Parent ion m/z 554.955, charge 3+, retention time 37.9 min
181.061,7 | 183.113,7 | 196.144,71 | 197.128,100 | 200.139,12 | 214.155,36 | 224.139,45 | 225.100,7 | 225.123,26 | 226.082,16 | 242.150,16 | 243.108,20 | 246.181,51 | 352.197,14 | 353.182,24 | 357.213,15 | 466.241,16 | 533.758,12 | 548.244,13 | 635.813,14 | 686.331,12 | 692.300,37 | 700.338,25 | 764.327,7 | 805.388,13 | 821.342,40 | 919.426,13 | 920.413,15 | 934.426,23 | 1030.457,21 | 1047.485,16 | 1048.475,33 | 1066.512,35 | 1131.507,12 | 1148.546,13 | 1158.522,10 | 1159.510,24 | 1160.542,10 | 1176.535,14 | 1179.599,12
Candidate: QLQNLGTDRFDEVK
ID confidence: 90%
Lower-ranked matches: none
Modified residues: none
Molecular formula: C71H115N21O25
Bonds covered: 4 of 13
Annotation: y2 246.181; b2-H2O 224.139; a2 214.155; y9 1066.512; b2-NH3 225.123; b12-H2O++ 700.338; b3-NH3 353.182; b2 242.150; b4-H2O 466.241; y3-H2O 357.213; b3-H2O 352.197; b11-H2O++ 635.813; internal-RFDE 548.244; y9++ 533.758; y10 1179.599

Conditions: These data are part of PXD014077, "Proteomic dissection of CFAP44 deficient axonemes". Derived from Leishmania mexicana MHOM/GT/2001/U1103. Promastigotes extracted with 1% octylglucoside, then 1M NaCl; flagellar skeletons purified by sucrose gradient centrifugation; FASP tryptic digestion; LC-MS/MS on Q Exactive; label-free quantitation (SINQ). The sample: strain: MHOM/GT/2001/U1103 Cas9 T7; material: flagellar skeletons (axonemes) of promastigotes; genotype: parental (Cas9 T7); extract: detergent- and salt-insoluble flagellar skeleton fraction. Protease for the digest: trypsin. Fragment spectra were generated by HCD and measured on Q Exactive.